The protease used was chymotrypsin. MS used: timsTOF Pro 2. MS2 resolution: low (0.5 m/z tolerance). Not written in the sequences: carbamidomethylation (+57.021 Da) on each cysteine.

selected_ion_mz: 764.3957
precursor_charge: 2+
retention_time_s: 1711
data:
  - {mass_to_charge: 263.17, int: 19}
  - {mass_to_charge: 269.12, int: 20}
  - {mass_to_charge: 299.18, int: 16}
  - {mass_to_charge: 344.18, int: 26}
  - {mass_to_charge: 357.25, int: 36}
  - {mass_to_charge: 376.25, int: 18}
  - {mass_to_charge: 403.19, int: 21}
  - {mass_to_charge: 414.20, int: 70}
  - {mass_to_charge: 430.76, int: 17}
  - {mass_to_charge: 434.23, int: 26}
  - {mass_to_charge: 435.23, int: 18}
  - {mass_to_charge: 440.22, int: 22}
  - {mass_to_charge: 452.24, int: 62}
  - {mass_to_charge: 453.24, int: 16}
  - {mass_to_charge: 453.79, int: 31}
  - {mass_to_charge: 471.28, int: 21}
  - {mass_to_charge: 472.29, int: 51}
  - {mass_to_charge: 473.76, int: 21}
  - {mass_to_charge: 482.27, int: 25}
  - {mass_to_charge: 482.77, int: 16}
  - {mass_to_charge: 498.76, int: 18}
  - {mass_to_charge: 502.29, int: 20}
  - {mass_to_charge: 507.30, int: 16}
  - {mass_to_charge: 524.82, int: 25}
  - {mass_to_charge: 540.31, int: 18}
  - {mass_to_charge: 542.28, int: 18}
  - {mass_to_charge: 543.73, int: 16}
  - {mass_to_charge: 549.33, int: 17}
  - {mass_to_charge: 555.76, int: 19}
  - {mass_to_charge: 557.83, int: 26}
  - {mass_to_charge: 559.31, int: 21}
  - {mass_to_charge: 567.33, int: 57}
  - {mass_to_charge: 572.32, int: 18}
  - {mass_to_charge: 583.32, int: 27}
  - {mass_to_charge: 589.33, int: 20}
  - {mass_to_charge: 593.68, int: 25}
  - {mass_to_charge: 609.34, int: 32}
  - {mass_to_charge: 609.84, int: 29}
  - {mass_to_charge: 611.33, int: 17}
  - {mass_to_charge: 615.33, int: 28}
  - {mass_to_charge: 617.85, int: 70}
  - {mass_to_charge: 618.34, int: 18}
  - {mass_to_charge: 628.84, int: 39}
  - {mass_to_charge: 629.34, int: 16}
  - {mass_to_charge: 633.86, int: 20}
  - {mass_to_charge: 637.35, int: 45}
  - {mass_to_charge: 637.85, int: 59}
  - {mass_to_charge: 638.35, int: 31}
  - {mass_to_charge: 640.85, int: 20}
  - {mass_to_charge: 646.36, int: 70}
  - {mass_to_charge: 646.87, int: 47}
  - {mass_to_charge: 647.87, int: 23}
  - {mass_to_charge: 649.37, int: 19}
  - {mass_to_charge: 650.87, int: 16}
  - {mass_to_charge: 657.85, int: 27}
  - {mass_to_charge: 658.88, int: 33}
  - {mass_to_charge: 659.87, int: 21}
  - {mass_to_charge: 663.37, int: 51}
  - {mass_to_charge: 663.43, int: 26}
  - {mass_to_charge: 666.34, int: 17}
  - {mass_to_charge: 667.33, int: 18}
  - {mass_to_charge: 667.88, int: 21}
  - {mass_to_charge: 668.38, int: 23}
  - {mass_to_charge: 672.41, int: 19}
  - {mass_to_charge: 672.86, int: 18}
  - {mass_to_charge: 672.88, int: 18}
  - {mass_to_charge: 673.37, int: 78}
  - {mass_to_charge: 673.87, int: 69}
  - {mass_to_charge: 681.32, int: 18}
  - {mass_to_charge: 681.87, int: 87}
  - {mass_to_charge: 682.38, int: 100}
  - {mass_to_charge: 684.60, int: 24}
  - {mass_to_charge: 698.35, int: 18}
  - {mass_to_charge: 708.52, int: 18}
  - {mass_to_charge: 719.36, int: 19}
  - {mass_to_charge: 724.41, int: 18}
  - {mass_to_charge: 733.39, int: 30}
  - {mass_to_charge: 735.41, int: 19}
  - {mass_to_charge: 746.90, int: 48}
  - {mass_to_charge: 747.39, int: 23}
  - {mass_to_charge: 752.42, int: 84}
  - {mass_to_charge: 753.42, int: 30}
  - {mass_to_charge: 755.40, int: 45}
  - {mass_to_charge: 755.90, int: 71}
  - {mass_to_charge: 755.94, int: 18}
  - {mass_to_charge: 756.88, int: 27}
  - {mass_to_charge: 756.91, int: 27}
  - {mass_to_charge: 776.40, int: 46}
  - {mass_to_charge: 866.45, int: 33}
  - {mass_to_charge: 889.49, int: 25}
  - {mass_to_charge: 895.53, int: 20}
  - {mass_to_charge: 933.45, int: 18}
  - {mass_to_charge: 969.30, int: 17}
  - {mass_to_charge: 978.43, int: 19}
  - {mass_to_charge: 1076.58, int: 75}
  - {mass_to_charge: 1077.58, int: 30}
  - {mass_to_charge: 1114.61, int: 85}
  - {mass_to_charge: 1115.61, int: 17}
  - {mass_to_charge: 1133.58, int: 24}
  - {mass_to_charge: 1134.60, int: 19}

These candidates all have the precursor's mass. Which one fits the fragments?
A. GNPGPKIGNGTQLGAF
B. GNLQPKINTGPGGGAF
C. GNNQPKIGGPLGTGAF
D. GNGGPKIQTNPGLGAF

Answer: C
b and y ion matches: 5 for A, 9 for B, 17 for C and 7 for D.

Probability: 99%
Annotation: 681.87 is b15(2+); 1114.61 is y12; 752.42 is b7; 1076.58 is b11; 414.20 is b4; 617.85 is b13(2+); 646.36 is b14(2+); 452.24 is y5; 567.33 is b12(2+); 776.40 is y9; 755.40 is parent-H2O(2+); 866.45 is b9; 1077.58 is b11 isotope; 753.42 is b7 isotope; 557.83 is y12(2+); 889.49 is y10; 1133.58 is b12; 269.12 is b3-NH3; 1134.60 is b12 isotope; 719.36 is y8; 735.41 is b7-NH3; 724.41 is a7; 611.33 is a6; 453.24 is y5 isotope